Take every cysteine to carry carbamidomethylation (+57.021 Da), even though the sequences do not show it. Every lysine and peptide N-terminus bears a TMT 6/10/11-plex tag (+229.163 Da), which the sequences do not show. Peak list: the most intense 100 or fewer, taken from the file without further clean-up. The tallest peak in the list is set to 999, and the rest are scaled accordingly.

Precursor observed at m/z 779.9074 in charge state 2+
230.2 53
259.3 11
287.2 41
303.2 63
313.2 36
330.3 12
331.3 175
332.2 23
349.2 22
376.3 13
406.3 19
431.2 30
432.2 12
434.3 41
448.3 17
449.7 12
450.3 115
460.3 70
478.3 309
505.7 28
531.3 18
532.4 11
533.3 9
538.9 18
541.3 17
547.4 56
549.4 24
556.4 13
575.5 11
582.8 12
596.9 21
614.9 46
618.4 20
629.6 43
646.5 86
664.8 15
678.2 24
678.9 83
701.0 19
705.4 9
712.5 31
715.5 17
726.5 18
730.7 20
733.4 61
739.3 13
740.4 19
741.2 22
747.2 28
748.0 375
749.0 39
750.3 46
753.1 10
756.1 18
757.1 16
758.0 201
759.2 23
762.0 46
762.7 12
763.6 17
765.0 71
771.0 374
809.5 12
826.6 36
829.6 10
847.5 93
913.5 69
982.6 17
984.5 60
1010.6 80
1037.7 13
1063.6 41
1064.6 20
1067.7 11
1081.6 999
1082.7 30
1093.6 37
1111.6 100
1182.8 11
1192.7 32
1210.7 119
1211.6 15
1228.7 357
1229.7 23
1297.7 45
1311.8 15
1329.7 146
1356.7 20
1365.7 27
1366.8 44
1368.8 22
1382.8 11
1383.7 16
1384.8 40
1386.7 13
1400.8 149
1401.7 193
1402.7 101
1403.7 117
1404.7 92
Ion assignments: 1081.6 = y10; 771.0 = prec-H2O²⁺; 1228.7 = y11; 478.3 = b2; 331.3 = b1; 1210.7 = b9; 450.3 = a2; 1111.6 = b8; 847.5 = b6; 646.5 = b4; 1010.6 = b7; 460.3 = b2-H2O; 913.5 = y8; 303.2 = a1; 733.4 = b5; 984.5 = y9; 547.4 = a3; 614.9 = y11²⁺; 1297.7 = b10; 1366.8 = b11-H2O; 1063.6 = y10-H2O; 1384.8 = b11; 1093.6 = b8-H2O; 826.6 = y7; 1192.7 = b9-H2O; 712.5 = y6; 1082.7 = y10 M+1; 431.2 = y4-NH3; 549.4 = y5; 1229.7 = y11 M+1; 349.2 = y3; 432.2 = y4-NH3 M+1
Peptide call: TFPASNYTVSSR, near certain, 99%
PTMs: only the fixed ones
Formula: C66[13C]4H108N17[15N]O22
Calculated mass: 1557.7990 Da
Mass error: +0.8 ppm
Bonds covered: 11 of 11
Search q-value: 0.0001
Order not fixed by the main ion series: none

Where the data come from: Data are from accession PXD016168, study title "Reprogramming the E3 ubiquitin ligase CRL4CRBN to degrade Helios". Biological source: Homo sapiens. Digestion enzyme: trypsin. Fragmentation by CID; spectra measured on Orbitrap Fusion Lumos. The fragment scans are low resolution (about ±0.5 m/z).